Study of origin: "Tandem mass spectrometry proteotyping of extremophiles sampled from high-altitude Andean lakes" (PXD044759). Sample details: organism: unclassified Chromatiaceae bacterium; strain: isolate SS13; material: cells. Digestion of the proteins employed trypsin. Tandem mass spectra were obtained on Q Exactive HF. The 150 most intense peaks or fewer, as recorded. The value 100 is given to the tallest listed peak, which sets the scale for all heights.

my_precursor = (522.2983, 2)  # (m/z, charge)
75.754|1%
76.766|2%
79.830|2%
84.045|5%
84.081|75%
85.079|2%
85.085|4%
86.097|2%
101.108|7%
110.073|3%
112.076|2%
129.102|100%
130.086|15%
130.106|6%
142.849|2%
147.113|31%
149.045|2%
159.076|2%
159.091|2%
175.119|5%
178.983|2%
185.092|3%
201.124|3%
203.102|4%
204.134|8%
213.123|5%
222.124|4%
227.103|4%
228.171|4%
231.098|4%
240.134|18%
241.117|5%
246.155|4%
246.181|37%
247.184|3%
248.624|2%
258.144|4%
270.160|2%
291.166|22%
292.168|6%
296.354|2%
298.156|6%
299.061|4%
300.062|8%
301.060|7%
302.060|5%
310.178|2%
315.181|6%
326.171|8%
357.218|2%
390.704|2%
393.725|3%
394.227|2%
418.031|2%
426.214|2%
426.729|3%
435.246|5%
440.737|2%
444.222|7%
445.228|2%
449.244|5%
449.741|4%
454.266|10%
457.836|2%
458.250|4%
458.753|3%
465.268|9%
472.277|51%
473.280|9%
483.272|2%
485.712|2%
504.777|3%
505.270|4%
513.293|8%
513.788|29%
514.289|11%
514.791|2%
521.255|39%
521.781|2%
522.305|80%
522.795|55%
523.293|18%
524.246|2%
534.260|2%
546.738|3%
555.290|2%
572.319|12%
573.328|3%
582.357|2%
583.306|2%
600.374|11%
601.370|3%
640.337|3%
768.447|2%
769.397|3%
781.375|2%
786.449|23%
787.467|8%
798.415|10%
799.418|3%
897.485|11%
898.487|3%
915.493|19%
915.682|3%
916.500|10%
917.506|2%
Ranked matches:
1) KEWKPEVK | near certain
Mods: none
Formula: C49H78N12O13
Monoisotopic mass: 1042.5811 Da
Mass error: +0.9 ppm
Explained intensity: 61%
Cleavages seen: 6 of 7
What each peak is:
y1+	147.113
y2+	246.181
y4+	472.277
y5+	600.374
y6+	786.449
y6++	393.725
y7+	915.493
y7++	458.250
b2+	258.144
b3+	444.222
b4+	572.319
b6+	798.415
b7+	897.485
b7++	449.244
y1-H2O+	129.102
y1-NH3+	130.086
y2-H2O+	228.171
y3-H2O+	357.218
y4-H2O+	454.266
y5-H2O+	582.357
y6-H2O+	768.447
b2-H2O+	240.134
b2-NH3+	241.117
b3-H2O+	426.214
b4-NH3+	555.290
b6-H2O++	390.704
b7-NH3++	440.737
a1+	101.108
prec-H2O++	513.293
prec-NH3++	513.788
int(PE)	227.103
int(WK)	315.181
int(PEV)	326.171
E-H2O immonium	84.045
K-NH3 immonium	84.081
W immonium	159.091
K-NH3 immonium isotope	85.085
y1-H2O+ isotope	130.106
y2+ isotope	247.184
y6++ isotope	394.227
b3+ isotope	445.228
b7++ isotope	449.741
y7++ isotope	458.753
y4+ isotope	473.280
prec-NH3++ isotope	514.289
prec-NH3++ 2nd isotope	514.791
b6+ isotope	799.418
b7+ isotope	898.487
y7+ isotope	916.500
y7+ 2nd isotope	917.506